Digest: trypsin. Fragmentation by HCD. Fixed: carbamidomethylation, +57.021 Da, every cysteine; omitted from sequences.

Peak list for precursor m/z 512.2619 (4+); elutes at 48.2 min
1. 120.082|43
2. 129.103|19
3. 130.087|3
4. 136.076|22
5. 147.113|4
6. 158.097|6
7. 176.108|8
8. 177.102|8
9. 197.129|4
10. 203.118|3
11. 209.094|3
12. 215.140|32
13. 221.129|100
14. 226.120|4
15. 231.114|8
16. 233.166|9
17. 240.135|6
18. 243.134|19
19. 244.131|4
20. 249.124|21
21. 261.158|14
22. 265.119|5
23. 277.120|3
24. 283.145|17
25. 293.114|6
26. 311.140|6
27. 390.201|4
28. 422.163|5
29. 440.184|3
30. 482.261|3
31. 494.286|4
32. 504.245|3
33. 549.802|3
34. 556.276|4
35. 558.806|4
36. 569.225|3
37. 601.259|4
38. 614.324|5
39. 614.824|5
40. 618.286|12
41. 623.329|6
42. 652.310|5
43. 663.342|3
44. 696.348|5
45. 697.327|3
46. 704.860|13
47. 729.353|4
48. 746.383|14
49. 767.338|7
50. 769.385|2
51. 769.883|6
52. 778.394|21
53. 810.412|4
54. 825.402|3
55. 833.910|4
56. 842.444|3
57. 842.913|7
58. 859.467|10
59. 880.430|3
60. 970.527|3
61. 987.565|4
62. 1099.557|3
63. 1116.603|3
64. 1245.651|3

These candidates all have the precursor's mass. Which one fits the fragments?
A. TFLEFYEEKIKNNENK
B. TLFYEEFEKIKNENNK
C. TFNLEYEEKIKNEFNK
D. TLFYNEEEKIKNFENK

Answer: A
Number of matched b and y ions: 17 for A, 12 for B, 5 for C and 5 for D.

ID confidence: 0.99
Fragment assignments: a2 (221.129), imm F (120.082), internal-LE-28 (215.140), imm Y (136.076), b2 (249.124), y12^2 (778.394), internal-LE (243.134), y1-18 (129.103), internal-FY-28 (283.145), y2 (261.158), y6 (746.383), y11^2 (704.860), y5 (618.286), y7 (859.467), b2-18 (231.114), y13^2 (842.913), internal-YE (293.114), internal-FY (311.140), y12-17^2 (769.883), y10^2 (623.329), y10-18^2 13C (614.824), y11-17^2 (696.348), y10-18^2 (614.324), internal-YE-28 (265.119), y8 (987.565), y13-18^2 (833.910), y5-17 (601.259), y6-17 (729.353), y3 (390.201), y9^2 (558.806), y2-17 (244.131), y1 (147.113), y8^2 (494.286), y9-18^2 (549.802), y4 (504.245), y7-17 (842.444), y9 (1116.603), internal-EFY (440.184), y8-17 (970.527), y10 (1245.651), internal-EF (277.120), internal-EFYE (569.225), y1-17 (130.087), y12-18^2 (769.385)